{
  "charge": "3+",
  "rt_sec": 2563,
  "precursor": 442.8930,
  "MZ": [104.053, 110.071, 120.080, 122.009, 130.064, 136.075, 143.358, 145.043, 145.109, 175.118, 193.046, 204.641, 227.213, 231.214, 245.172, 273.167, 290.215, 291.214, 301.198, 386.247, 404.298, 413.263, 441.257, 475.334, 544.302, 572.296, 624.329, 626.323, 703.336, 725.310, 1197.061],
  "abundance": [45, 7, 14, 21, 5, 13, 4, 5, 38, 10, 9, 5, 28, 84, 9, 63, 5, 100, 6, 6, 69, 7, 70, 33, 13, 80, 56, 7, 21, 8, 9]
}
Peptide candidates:
* [+144.1021]-QPAMMC[+45.9877]ALK[+144.1021] (very high)
Chemical formula: C50[13C]6H99N13[15N]2O13S4 | Error: +0.0 ppm | Share of listed intensity explained: 71% | Observed mass: 1325.657 Da
Fragment matches: 104.05 -> immonium M, 145.11 -> intact tag, 245.17 -> a1, 273.17 -> b1, 291.21 -> y1, 404.30 -> y2, 413.26 -> a3, 441.26 -> b3, 475.33 -> y3, 544.30 -> a4, 572.30 -> b4, 624.33 -> y4, 703.34 -> b5

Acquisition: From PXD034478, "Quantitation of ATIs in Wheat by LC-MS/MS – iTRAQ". Species listed for the study: Triticum aestivum and Triticum turgidum subsp. durum. Recorded for this sample: material: wholemeal flour (grain); extract: total extractable protein (50% 1-propanol, Tris-HCl, DTT), tryptic peptides; itraq mix: control cultivar (114, 116) and ATI-silenced line (115, 117). Digest: trypsin. These spectra were measured on Q Exactive HF.